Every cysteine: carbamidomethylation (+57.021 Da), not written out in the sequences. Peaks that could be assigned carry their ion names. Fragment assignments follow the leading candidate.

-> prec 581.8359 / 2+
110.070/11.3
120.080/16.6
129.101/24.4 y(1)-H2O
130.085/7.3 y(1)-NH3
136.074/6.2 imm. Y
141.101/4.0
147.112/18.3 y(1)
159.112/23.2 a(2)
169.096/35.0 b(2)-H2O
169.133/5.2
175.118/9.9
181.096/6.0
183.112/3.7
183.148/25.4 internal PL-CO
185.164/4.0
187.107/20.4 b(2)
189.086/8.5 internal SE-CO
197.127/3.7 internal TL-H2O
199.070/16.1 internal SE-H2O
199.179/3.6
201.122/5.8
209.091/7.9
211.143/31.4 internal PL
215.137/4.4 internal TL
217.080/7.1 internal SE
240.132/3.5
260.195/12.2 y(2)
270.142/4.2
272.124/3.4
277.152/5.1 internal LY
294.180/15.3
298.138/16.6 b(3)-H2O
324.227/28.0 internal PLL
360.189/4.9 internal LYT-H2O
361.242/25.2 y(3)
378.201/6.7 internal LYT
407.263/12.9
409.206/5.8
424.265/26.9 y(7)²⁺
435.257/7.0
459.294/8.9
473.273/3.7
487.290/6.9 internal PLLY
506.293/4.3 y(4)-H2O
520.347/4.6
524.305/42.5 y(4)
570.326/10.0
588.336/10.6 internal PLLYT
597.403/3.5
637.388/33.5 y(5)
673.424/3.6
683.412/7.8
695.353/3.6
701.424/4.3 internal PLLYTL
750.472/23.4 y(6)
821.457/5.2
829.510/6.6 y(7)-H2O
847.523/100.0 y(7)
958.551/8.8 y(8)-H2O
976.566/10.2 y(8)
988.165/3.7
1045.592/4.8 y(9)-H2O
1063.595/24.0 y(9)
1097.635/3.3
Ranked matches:
1. VSEPLLYTLK (99%)
Modifications: none | Molecular formula: C55H91N11O16 | Monoisotopic mass: 1161.6645 Da | Share of listed intensity explained: 77% | Backbone bonds with an ion: 9 of 9 | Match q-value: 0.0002 | Observed mass: 1161.657 Da | Stretches of unproven order: none

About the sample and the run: The sample originates from Flavobacterium johnsoniae UW101. Proteolysis: trypsin. Run on Orbitrap Fusion Lumos.